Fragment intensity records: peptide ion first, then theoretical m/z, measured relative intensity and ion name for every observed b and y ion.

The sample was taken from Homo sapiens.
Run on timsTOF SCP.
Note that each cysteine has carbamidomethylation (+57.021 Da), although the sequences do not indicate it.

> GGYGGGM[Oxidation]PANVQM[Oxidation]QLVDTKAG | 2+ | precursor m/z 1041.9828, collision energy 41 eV
* m/z: 275.17 | y: 100 | label: y3
* m/z: 376.22 | y: 54 | label: y4
* m/z: 491.25 | y: 42 | label: y5
* m/z: 590.31 | y: 53 | label: y6
* m/z: 596.21 | y: 49 | label: b7
* m/z: 764.30 | y: 66 | label: b9
* m/z: 831.46 | y: 51 | label: y8

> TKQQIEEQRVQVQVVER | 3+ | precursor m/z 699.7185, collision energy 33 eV
* m/z: 230.15 | y: 50 | label: b2
* m/z: 358.21 | y: 79 | label: b3
* m/z: 365.22 | y: 50 | label: y6^2
* m/z: 403.23 | y: 47 | label: y3
* m/z: 486.27 | y: 36 | label: b4
* m/z: 502.30 | y: 57 | label: y4
* m/z: 556.83 | y: 35 | label: y9^2
* m/z: 571.30 | y: 28 | label: b9^2
* m/z: 599.35 | y: 33 | label: b5
* m/z: 620.86 | y: 78 | label: y10^2
* m/z: 630.36 | y: 8 | label: y5
* m/z: 684.87 | y: 58 | label: b11^2
* m/z: 685.38 | y: 35 | label: y11^2
* m/z: 728.39 | y: 46 | label: b6
* m/z: 729.43 | y: 16 | label: y6
* m/z: 749.90 | y: 79 | label: y12^2
* m/z: 806.44 | y: 19 | label: y13^2
* m/z: 857.48 | y: 9 | label: y7
* m/z: 870.47 | y: 100 | label: y14^2
* m/z: 934.50 | y: 16 | label: y15^2
* m/z: 956.55 | y: 39 | label: y8
* m/z: 998.55 | y: 53 | label: y16^2

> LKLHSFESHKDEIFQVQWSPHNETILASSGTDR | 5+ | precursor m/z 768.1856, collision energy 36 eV
* m/z: 290.15 | y: 17 | label: y2
* m/z: 391.19 | y: 48 | label: y3
* m/z: 492.33 | y: 38 | label: b4
* m/z: 535.25 | y: 43 | label: y5
* m/z: 622.28 | y: 100 | label: y6
* m/z: 693.32 | y: 26 | label: y7
* m/z: 726.37 | y: 37 | label: b12^2
* m/z: 749.37 | y: 65 | label: y14^2
* m/z: 782.91 | y: 23 | label: b13^2
* m/z: 920.47 | y: 41 | label: b15^2

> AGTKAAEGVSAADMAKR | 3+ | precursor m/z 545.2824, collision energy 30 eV
* m/z: 303.21 | y: 64 | label: y2
* m/z: 310.66 | y: 100 | label: y5^2
* m/z: 315.17 | y: 40 | label: b7^2
* m/z: 343.68 | y: 46 | label: b8^2
* m/z: 374.25 | y: 64 | label: y3
* m/z: 381.70 | y: 86 | label: y7^2
* m/z: 393.21 | y: 71 | label: b9^2
* m/z: 425.22 | y: 75 | label: y8^2
* m/z: 429.25 | y: 41 | label: b5
* m/z: 436.73 | y: 65 | label: b10^2
* m/z: 472.25 | y: 43 | label: b11^2
* m/z: 500.28 | y: 51 | label: b6
* m/z: 505.29 | y: 48 | label: y4
* m/z: 507.76 | y: 29 | label: b12^2
* m/z: 567.78 | y: 33 | label: y11^2
* m/z: 603.30 | y: 52 | label: y12^2
* m/z: 620.32 | y: 64 | label: y5
* m/z: 629.33 | y: 44 | label: b7
* m/z: 638.82 | y: 54 | label: y13^2
* m/z: 686.35 | y: 45 | label: b8
* m/z: 691.36 | y: 66 | label: y6
* m/z: 702.87 | y: 98 | label: y14^2
* m/z: 762.39 | y: 11 | label: y7
* m/z: 785.42 | y: 40 | label: b9
* m/z: 849.42 | y: 56 | label: y8
* m/z: 872.45 | y: 40 | label: b10
* m/z: 943.48 | y: 17 | label: b11
* m/z: 948.49 | y: 39 | label: y9

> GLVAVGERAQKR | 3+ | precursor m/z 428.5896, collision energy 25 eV
* m/z: 303.21 | y: 16 | label: y2
* m/z: 341.22 | y: 10 | label: b4
* m/z: 422.74 | y: 42 | label: y7^2
* m/z: 472.28 | y: 34 | label: y8^2
* m/z: 491.28 | y: 17 | label: b10^2
* m/z: 502.31 | y: 26 | label: y4
* m/z: 507.79 | y: 74 | label: y9^2
* m/z: 557.33 | y: 100 | label: y10^2
* m/z: 782.45 | y: 23 | label: b8

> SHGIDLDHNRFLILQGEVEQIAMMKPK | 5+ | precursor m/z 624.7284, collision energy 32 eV
* m/z: 225.10 | y: 69 | label: b2
* m/z: 244.17 | y: 31 | label: y2
* m/z: 282.12 | y: 60 | label: b3
* m/z: 372.26 | y: 59 | label: y3
* m/z: 395.20 | y: 75 | label: b4
* m/z: 503.30 | y: 70 | label: y4
* m/z: 510.23 | y: 76 | label: b5
* m/z: 634.34 | y: 11 | label: y5
* m/z: 646.81 | y: 100 | label: b11^2
* m/z: 680.85 | y: 71 | label: y12^2
* m/z: 703.35 | y: 29 | label: b12^2
* m/z: 705.38 | y: 60 | label: y6
* m/z: 738.34 | y: 49 | label: b7
* m/z: 759.89 | y: 60 | label: b13^2
* m/z: 801.42 | y: 75 | label: y14^2
* m/z: 816.44 | y: 40 | label: b14^2
* m/z: 818.46 | y: 61 | label: y7
* m/z: 875.40 | y: 100 | label: b8
* m/z: 946.52 | y: 61 | label: y8
* m/z: 1075.56 | y: 45 | label: y9

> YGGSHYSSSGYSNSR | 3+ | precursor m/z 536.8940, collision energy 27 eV
* m/z: 262.15 | y: 33 | label: y2
* m/z: 333.14 | y: 24 | label: b6^2
* m/z: 342.16 | y: 45 | label: y6^2
* m/z: 376.19 | y: 36 | label: y3
* m/z: 385.68 | y: 25 | label: y7^2
* m/z: 463.23 | y: 100 | label: y4
* m/z: 502.20 | y: 17 | label: b5
* m/z: 554.24 | y: 17 | label: y10^2
* m/z: 622.77 | y: 27 | label: y11^2
* m/z: 626.29 | y: 19 | label: y5
* m/z: 665.27 | y: 19 | label: b6
* m/z: 666.28 | y: 15 | label: y12^2
* m/z: 683.31 | y: 18 | label: y6
* m/z: 694.79 | y: 23 | label: y13^2
* m/z: 723.31 | y: 33 | label: y14^2
* m/z: 752.30 | y: 16 | label: b7
* m/z: 770.34 | y: 20 | label: y7
* m/z: 839.33 | y: 12 | label: b8
* m/z: 857.37 | y: 19 | label: y8
* m/z: 944.41 | y: 20 | label: y9
* m/z: 983.39 | y: 4 | label: b10
* m/z: 1107.47 | y: 19 | label: y10
* m/z: 1146.45 | y: 9 | label: b11
* m/z: 1331.56 | y: 9 | label: y12

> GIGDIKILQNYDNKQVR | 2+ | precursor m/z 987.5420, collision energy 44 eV
* m/z: 343.16 | y: 65 | label: b4
* m/z: 456.25 | y: 66 | label: b5
* m/z: 644.38 | y: 61 | label: y5
* m/z: 697.42 | y: 82 | label: b7
* m/z: 759.41 | y: 100 | label: y6
* m/z: 1518.84 | y: 10 | label: y12